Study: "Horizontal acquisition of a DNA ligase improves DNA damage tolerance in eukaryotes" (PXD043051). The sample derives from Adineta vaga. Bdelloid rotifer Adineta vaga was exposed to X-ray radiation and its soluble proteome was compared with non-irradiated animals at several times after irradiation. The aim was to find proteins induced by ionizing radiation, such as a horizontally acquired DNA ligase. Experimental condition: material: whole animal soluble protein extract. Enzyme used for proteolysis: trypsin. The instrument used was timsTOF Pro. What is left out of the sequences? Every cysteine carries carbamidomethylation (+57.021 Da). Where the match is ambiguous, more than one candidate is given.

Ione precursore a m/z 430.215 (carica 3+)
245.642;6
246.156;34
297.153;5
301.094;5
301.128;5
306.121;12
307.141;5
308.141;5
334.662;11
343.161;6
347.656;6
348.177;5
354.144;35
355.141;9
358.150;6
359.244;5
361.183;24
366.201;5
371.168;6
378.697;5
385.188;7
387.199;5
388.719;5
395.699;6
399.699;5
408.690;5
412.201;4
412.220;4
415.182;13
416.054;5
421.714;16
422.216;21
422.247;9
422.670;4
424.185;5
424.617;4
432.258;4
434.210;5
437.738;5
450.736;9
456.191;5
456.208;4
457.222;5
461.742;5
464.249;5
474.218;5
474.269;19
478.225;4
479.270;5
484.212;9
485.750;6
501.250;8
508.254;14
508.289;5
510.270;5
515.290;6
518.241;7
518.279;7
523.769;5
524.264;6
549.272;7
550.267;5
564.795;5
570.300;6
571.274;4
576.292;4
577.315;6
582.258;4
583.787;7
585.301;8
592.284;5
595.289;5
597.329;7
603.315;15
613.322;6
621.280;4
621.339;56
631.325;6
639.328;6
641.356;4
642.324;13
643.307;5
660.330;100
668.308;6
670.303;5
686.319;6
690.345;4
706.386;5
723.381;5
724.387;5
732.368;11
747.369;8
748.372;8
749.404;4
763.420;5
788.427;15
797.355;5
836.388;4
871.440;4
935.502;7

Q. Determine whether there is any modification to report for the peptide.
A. None to report.

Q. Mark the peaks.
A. 246.156 y_2, 334.662 b_6-H2O++, 354.144 b_3, 361.183 y_3, 415.182 internal-GEID, 456.208 b_8-NH3++, 474.269 y_4, 523.769 y_9-H2O++, 524.264 y_9-NH3++, 576.292 y_10++, 585.301 y_5-H2O, 603.315 y_5, 642.324 y_6-H2O, 643.307 y_6-NH3, 660.330 y_6, 668.308 b_6-H2O, 686.319 b_6, 788.427 y_7, 797.355 b_7-H2O, 935.502 y_8

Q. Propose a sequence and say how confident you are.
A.
1. HSEFKGEIDAR	99%

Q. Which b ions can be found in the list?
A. b3 and b6.